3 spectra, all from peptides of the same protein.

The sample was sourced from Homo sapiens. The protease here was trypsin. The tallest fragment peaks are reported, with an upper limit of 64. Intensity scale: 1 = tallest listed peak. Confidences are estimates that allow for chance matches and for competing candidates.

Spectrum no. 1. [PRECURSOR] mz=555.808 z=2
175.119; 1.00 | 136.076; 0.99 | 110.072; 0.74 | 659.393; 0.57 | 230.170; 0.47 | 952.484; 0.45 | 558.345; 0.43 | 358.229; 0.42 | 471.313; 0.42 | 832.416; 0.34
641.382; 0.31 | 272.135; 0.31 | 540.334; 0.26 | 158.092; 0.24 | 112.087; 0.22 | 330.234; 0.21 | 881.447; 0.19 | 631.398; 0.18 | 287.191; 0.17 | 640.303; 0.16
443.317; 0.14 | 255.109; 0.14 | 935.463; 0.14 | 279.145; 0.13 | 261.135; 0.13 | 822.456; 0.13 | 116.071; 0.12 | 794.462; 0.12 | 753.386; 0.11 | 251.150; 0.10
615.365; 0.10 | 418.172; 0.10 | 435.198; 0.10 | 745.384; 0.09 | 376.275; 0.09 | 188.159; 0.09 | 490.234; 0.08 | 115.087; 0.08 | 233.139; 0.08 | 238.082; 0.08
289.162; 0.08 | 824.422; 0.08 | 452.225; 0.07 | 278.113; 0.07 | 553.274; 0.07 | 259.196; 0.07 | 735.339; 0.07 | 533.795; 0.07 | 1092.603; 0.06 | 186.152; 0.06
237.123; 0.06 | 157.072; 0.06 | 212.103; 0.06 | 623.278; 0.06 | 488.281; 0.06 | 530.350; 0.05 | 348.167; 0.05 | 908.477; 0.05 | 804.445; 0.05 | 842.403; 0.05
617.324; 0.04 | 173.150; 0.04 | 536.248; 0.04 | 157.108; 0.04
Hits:
1. [+229.1629]-GAISTYNR (confident)
Labelled peaks:
175.12	y1
289.16	y2
452.23	y3
553.27	y4
640.30	y5
753.39	y6
824.42	y7
287.19	b1
358.23	b2
471.31	b3
558.35	b4
659.39	b5
822.46	b6
157.11	y1-H2O
158.09	y1-NH3
272.14	y2-NH3
435.20	y3-NH3
536.25	y4-NH3
623.28	y5-NH3
540.33	b4-H2O
641.38	b5-H2O
804.45	b6-H2O
259.20	a1
330.23	a2
443.32	a3
530.35	a4
631.40	a5
794.46	a6
278.11	int YN
112.09	immonium R-NH3
136.08	immonium Y
230.17	tag ion

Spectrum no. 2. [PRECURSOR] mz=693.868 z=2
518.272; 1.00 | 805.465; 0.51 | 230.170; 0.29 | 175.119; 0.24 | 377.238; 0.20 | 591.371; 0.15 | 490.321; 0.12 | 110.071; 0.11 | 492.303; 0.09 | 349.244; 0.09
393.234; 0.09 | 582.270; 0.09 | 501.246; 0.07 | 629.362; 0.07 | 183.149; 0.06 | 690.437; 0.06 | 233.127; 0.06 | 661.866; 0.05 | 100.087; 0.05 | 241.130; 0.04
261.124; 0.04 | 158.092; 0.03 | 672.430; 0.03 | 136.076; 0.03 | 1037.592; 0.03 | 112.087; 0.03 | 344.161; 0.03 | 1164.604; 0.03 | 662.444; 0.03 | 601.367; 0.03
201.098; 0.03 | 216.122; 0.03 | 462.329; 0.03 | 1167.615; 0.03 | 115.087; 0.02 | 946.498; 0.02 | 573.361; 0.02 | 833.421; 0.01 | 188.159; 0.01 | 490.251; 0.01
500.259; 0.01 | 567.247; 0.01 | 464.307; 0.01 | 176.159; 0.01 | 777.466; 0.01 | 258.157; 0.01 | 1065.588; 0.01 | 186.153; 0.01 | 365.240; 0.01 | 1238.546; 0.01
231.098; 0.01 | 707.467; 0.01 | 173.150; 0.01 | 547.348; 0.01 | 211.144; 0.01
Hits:
1. [+229.1629]-FLTVDPYM[+15.9949]R (confident)
Labelled peaks:
175.12	y1
582.27	y4
377.24	b1
490.32	b2
591.37	b3
690.44	b4
805.47	b5
1065.59	b7
158.09	y1-NH3
258.16	y2-CH4SO
518.27	y4-CH4SO
946.50	y8-CH4SO
573.36	b3-H2O
672.43	b4-H2O
349.24	a1
462.33	a2
662.44	a4
777.47	a5
1037.59	a7
661.87	precursor-CH4SO++
112.09	immonium R-NH3
136.08	immonium Y
230.17	tag ion

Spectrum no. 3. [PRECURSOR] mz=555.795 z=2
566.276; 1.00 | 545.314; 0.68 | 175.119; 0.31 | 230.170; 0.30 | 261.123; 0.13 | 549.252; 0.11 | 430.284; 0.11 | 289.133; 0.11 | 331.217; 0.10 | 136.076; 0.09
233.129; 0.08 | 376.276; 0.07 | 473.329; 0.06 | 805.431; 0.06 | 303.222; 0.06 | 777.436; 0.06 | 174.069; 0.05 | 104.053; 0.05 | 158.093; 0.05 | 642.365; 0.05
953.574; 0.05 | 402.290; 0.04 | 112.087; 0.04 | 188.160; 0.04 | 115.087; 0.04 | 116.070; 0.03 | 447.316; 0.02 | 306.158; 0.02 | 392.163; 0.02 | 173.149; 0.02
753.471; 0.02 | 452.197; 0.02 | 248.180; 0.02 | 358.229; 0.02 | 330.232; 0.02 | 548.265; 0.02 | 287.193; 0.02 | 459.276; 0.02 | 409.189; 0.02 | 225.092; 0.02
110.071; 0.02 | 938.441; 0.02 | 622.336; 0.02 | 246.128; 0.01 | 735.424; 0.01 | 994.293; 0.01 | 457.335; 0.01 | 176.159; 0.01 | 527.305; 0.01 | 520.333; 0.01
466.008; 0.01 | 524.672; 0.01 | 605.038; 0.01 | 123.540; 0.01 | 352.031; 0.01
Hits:
1. [+229.1629]-TVDPYMR (confident)
Labelled peaks:
175.12	y1
306.16	y2
566.28	y4
331.22	b1
430.28	b2
545.31	b3
642.37	b4
805.43	b5
158.09	y1-NH3
289.13	y2-NH3
452.20	y3-NH3
548.27	y4-H2O
549.25	y4-NH3
527.31	b3-H2O
303.22	a1
402.29	a2
777.44	a5
233.13	int PY-CO
261.12	int PY
392.16	int PYM
104.05	immonium M
112.09	immonium R-NH3
136.08	immonium Y
230.17	tag ion

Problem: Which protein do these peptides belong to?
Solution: Prostaglandin reductase 1 (PTGR1, Q14914).

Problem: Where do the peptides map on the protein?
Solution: FLTVDPYMR (43-51), TVDPYMR (45-51), GAISTYNR (240-247).

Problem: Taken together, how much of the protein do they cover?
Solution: 5% of the sequence (17 out of 329 residues).